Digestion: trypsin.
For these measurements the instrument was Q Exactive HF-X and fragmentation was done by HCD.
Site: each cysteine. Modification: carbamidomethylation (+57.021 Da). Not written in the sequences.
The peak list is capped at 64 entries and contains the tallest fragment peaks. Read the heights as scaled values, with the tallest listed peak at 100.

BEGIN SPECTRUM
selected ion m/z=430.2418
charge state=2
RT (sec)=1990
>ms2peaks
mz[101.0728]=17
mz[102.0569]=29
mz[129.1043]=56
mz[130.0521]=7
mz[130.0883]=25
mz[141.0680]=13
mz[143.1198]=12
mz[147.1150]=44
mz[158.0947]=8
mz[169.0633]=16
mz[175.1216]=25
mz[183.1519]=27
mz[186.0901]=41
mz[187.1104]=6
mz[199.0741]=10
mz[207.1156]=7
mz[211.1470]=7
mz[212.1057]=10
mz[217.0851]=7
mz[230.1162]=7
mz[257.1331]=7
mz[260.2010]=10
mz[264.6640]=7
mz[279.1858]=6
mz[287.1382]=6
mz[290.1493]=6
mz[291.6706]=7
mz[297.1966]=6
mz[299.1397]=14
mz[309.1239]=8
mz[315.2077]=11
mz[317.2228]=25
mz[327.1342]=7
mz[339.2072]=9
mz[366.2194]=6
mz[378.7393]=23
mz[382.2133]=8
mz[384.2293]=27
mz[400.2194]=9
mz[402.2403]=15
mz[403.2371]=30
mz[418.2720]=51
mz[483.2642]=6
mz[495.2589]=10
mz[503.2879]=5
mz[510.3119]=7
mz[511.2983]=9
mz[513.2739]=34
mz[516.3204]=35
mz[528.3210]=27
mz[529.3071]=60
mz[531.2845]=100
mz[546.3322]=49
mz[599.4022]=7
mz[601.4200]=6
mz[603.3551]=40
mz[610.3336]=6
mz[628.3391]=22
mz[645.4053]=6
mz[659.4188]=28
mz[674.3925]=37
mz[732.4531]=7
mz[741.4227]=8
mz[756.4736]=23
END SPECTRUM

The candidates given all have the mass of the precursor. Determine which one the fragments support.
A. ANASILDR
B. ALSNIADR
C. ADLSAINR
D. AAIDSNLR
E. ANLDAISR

Selected: A, ANASILDR. The matched b and y ions number 7 for A, 2 for B, 2 for C, 2 for D and 3 for E.

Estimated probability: 99%
Ions assigned:
158.0947: a_2
169.0633: b_2-17
175.1216: y_1
186.0901: b_2
290.1493: y_2
327.1342: b_4-17
403.2371: y_3
516.3204: y_4
603.3551: y_5
674.3925: y_6
Apparently also in the isolation window: KSVSEPLQTGLK (3+), giving y_1 147.1150, y_2 260.2010, b_3 315.2077, y_3 317.2228, b_4 402.2403, y_4 418.2720, b_5 531.2845, y_5 546.3322, b_6 628.3391, y_6 659.4188, b_7 741.4227, y_7 756.4736